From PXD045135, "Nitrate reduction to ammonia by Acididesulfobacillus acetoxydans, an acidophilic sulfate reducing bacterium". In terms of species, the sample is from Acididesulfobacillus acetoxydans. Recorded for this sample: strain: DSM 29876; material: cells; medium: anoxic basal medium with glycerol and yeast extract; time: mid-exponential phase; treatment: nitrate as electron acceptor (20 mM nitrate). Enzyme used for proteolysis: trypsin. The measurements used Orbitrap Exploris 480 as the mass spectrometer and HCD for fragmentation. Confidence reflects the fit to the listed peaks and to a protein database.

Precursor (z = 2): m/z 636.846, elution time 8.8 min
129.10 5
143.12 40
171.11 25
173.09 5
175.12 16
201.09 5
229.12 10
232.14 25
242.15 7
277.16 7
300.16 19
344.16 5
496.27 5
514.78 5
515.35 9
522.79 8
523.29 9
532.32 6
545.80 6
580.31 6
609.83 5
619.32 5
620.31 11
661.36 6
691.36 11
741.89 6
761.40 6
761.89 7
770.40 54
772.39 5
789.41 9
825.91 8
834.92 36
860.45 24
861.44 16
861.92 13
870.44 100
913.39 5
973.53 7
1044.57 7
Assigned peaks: y5 at 532.32, y6 at 661.36, y7 at 789.41, y8 at 860.45, y9 at 973.53, y10 at 1044.57, y10++ at 522.79, y11++ at 580.31, b2 at 229.12, b3 at 300.16, y1-H2O at 129.10, y7-NH3 at 772.39, y10++ 13C at 523.29
Ranking:
- LDALAQEGAKEK - 99%
PTMs: none; Elemental formula: C54H93N15O20; Theoretical neutral mass: 1271.6721 Da; Matched intensity: 22%; Cleavages seen: 7 of 11